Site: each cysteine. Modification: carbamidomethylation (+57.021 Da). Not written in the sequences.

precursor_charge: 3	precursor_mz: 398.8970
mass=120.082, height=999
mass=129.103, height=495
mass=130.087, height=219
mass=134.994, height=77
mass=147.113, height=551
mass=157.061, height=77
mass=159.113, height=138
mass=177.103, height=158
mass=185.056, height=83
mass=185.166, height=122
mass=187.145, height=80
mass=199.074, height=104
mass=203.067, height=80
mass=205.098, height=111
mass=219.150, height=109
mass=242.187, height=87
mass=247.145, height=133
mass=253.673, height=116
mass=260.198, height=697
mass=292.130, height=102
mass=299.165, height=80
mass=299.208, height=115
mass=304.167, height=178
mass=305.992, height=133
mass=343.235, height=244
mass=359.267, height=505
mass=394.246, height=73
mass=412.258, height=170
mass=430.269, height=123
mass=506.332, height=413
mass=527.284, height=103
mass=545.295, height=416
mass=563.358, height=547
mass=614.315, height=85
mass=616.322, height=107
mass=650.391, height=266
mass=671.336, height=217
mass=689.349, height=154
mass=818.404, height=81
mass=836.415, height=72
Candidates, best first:
1) KTISDSGFVLK: confident
Modified residues: none
Molecular formula: C54H91N13O17
Monoisotopic mass: 1193.6656 Da
Error: +3.0 ppm
Matched intensity: 87%
Bonds covered: 8 of 10
Protein's organism: Homo sapiens
Peak annotations:
mass=120.082, height=999 "immonium F"
mass=129.103, height=495 "y1-H2O"
mass=130.087, height=219 "y1-NH3"
mass=134.994, height=77 "?"
mass=147.113, height=551 "y1"
mass=157.061, height=77 "?"
mass=159.113, height=138 "?"
mass=177.103, height=158 "int. GF-CO"
mass=185.056, height=83 "int. SD-H2O"
mass=185.166, height=122 "?"
mass=187.145, height=80 "?"
mass=199.074, height=104 "?"
mass=203.067, height=80 "int. SD"
mass=205.098, height=111 "int. GF"
mass=219.150, height=109 "int. FV-CO"
mass=242.187, height=87 "y2-H2O"
mass=247.145, height=133 "int. FV"
mass=253.673, height=116 "y4++"
mass=260.198, height=697 "y2"
mass=292.130, height=102 "int. SGF"
mass=299.165, height=80 "?"
mass=299.208, height=115 "?"
mass=304.167, height=178 "int. GFV"
mass=305.992, height=133 "?"
mass=343.235, height=244 "b3"
mass=359.267, height=505 "y3"
mass=394.246, height=73 "?"
mass=412.258, height=170 "b4-H2O"
mass=430.269, height=123 "b4"
mass=506.332, height=413 "y4"
mass=527.284, height=103 "b5-H2O"
mass=545.295, height=416 "b5"
mass=563.358, height=547 "y5"
mass=614.315, height=85 "b6-H2O"
mass=616.322, height=107 "?"
mass=650.391, height=266 "y6"
mass=671.336, height=217 "b7-H2O"
mass=689.349, height=154 "b7"
mass=818.404, height=81 "b8-H2O"
mass=836.415, height=72 "b8"

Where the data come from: Taxonomy: Homo sapiens. Digestion protease: trypsin. Dissociation method: HCD.